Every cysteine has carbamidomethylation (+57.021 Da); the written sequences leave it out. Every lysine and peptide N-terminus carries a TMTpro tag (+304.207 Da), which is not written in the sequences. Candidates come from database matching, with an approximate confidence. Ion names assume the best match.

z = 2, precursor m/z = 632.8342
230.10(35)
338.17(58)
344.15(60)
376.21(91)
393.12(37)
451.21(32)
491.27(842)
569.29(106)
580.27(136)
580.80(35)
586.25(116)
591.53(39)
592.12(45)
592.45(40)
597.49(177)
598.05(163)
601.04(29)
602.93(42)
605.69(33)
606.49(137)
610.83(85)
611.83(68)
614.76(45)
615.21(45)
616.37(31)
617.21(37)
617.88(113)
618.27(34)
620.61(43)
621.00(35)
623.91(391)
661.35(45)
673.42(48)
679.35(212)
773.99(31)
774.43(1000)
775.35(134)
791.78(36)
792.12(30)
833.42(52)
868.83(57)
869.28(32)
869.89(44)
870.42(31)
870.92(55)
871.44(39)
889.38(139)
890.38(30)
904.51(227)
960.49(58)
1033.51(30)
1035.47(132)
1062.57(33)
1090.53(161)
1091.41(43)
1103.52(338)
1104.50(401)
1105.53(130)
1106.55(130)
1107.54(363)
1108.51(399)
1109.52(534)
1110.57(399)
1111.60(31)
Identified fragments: 344.15 -> y2-NH3 | 376.21 -> b1 | 491.27 -> b2 | 569.29 -> y5-NH3 | 586.25 -> y5 | 592.45 -> b3 | 623.91 -> precursor-H2O++ | 661.35 -> b4-H2O | 673.42 -> y6 | 679.35 -> b4 | 774.43 -> y7 | 775.35 -> y7 iso1 | 833.42 -> b6 | 871.44 -> y8-H2O | 889.38 -> y8 | 890.38 -> y8 iso1 | 904.51 -> b7 | 1062.57 -> a8 | 1090.53 -> b8 | 1091.41 -> b8 iso1
Possible sequences:
* ADTSPGAWR (very strong, 99%)
Modifications: only the fixed ones | Cleavages seen: 7 of 8 | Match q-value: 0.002 | Precursor neutral mass: 1263.654 Da

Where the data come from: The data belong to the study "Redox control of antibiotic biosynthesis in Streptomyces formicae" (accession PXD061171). The sample under study is from Streptomyces formicae. Conditions of this sample: material: whole-cell biomass; medium: SFM agar; time: 5 days growth. Peptides were generated by digestion with trypsin. The measurements used Orbitrap Eclipse as the mass spectrometer and CID for fragmentation. The fragment scans are low resolution (about ±0.5 m/z).